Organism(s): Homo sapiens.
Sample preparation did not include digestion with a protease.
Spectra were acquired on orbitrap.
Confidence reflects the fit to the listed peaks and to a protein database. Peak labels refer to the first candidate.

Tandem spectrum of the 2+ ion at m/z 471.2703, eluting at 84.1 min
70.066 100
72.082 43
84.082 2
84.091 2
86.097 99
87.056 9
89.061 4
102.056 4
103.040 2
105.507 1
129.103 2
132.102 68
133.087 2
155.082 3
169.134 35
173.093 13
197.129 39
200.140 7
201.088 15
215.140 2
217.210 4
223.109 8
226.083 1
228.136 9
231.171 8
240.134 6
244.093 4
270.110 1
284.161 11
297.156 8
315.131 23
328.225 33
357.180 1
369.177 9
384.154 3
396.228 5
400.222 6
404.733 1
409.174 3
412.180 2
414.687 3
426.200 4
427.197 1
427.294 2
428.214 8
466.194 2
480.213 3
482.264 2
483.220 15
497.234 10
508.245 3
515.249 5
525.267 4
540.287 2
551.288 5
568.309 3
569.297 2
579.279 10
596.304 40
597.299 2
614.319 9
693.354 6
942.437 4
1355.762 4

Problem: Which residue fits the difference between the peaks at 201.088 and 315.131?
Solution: Measured gap 114.043 versus residue mass 114.043: a match to asparagine (N).

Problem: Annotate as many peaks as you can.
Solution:
- P immonium, 70.066
- L/I immonium, 86.097
- y1, 132.102
- V immonium, 72.082
- b6-H2O, 596.304
- VP internal, 197.129
- VP-CO internal, 169.134
- y3, 328.225
- b3, 315.131
- b2, 201.088
- a2, 173.093
- SVP internal, 284.161
- b5-H2O, 497.234
- b6, 614.319
- N immonium, 87.056
- NL internal, 228.136
- b4, 428.214
- y2, 231.171
- NL-CO internal, 200.140
- a4, 400.222
- b7-H2O, 693.354
- b5, 515.249
- EN internal, 244.093
- E immonium, 102.056
- y4, 427.294
- ENL internal, 357.180
- EN-H2O internal, 226.083

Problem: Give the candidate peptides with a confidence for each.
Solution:
1) AENLSVPVI (high)